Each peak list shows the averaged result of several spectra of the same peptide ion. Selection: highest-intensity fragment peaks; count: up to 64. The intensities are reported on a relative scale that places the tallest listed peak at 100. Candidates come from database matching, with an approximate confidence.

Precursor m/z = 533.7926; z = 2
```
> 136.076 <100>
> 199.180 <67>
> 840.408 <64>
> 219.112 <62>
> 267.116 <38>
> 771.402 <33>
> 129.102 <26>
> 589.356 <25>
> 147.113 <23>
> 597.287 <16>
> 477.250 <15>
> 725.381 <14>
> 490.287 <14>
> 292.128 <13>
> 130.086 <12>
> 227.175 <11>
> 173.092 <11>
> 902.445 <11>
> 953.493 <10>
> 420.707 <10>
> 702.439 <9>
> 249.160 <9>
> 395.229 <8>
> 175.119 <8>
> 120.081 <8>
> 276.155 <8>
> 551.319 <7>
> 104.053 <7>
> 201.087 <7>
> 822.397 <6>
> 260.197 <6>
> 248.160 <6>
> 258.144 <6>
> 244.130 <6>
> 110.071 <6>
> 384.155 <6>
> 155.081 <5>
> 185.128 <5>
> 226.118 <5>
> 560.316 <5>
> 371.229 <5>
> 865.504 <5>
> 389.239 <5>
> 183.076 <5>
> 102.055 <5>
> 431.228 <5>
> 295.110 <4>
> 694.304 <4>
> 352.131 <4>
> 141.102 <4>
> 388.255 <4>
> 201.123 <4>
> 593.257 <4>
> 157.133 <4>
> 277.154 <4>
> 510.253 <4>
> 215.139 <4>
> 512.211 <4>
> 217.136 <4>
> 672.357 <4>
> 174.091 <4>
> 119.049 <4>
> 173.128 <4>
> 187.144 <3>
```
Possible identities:
* LIDKSDFTK, confident, 99%
Intensity explained: 38%
Order not fixed by the main ion series: none
Peak identities: a2 199.180, y7 840.408, y1-18 129.102, y1 147.113, y5 597.287, y8^2+ 477.250, y6 725.381, y1-17 130.086, b2 227.175, y8 953.493, y7^2+ 420.707, y3 395.229, imm(F) 120.081, y7-18 822.397, y2 248.160, y4 510.253, b6 672.357

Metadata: In terms of species, the sample is from Escherichia coli. Dissociation method: HCD.